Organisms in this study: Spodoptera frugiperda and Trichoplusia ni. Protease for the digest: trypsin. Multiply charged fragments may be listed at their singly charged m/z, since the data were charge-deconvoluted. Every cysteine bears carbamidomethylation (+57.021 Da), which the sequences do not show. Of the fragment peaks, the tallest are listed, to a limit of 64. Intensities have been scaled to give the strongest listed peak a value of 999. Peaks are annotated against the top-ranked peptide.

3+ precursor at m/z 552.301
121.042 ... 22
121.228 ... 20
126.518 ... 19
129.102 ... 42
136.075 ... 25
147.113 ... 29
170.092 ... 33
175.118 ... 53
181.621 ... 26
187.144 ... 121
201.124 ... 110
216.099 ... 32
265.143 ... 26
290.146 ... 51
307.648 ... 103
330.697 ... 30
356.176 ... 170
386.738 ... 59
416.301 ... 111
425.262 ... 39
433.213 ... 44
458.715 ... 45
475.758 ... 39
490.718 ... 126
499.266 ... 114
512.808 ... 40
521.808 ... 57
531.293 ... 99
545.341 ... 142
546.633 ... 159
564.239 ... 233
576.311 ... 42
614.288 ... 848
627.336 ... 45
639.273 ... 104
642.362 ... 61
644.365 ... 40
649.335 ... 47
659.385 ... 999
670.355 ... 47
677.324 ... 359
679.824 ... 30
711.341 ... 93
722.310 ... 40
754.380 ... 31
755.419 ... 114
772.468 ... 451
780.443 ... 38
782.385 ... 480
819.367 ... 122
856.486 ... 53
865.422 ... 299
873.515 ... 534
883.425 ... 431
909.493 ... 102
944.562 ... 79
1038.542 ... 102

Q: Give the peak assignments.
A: 147.113 is y1; 416.301 is y3; 545.341 is y4; 659.385 is y5; 772.468 is y6; 386.738 is y6^2; 873.515 is y7; 944.562 is y8; 499.266 is b4; 614.288 is b5; 307.648 is b5^2; 711.341 is b6; 356.176 is b6^2; 782.385 is b7; 883.425 is b8; 129.102 is y1-H2O; 642.362 is y5-NH3; 856.486 is y7-NH3; 627.336 is y11-NH3^2; 865.422 is b8-H2O; 433.213 is b8-H2O^2; 201.124 is a2; 546.633 is parent-NH3^3

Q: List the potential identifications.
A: DLRNDPATINELRK
Est. probability: 0.99

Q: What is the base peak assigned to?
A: Identity of m/z 659.385: y5 - the last 5 residues (NELRK), charge 1+.

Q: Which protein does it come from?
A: Ras-like GTP-binding protein Rho1 isoform X1 (LOC118265755, A0A2H1W373, Spodoptera frugiperda), residues 133 to 146; it is shared, with other genes numbering 2.